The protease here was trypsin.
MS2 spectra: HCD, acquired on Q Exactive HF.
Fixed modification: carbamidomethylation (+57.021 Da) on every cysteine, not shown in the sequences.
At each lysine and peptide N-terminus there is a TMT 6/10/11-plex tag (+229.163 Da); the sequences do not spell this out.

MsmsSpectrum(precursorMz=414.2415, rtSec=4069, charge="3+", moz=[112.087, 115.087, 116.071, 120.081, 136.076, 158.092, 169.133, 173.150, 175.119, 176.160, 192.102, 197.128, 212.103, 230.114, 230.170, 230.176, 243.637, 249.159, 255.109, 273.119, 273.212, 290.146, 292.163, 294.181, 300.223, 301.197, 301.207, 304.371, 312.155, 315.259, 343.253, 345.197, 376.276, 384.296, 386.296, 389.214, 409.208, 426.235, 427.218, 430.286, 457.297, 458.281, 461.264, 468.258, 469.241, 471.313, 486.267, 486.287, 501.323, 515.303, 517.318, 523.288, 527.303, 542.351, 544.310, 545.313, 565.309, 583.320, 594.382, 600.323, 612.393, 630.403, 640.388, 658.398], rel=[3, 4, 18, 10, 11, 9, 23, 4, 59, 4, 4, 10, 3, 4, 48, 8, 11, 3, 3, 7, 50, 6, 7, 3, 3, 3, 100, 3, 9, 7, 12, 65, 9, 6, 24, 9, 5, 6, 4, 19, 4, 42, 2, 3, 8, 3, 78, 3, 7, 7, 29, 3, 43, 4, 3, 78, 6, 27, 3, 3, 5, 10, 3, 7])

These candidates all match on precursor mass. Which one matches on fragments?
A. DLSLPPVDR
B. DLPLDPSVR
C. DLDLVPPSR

Candidate A: DLSLPPVDR. Number of matched b and y ions: 11 for A, 3 for B and 3 for C.

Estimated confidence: firm
What each peak is: {"112.09": "Imm-R-NH3", "158.09": "y1-NH3", "169.13": "int PV-CO", "175.12": "y1", "197.13": "int PV", "230.17": "tag ion", "243.64": "y4 2+", "273.12": "y2-NH3", "290.15": "y2", "292.16": "y5 2+", "294.18": "int PPV", "312.16": "int PVD", "345.20": "b1", "389.21": "y3", "409.21": "int PPVD", "430.29": "a2", "458.28": "b2", "468.26": "y4-H2O", "469.24": "y4-NH3", "486.27": "y4", "517.32": "a3", "527.30": "b3-H2O", "545.31": "b3", "565.31": "y5-H2O", "583.32": "y5", "630.40": "a4", "640.39": "b4-H2O", "658.40": "b4"}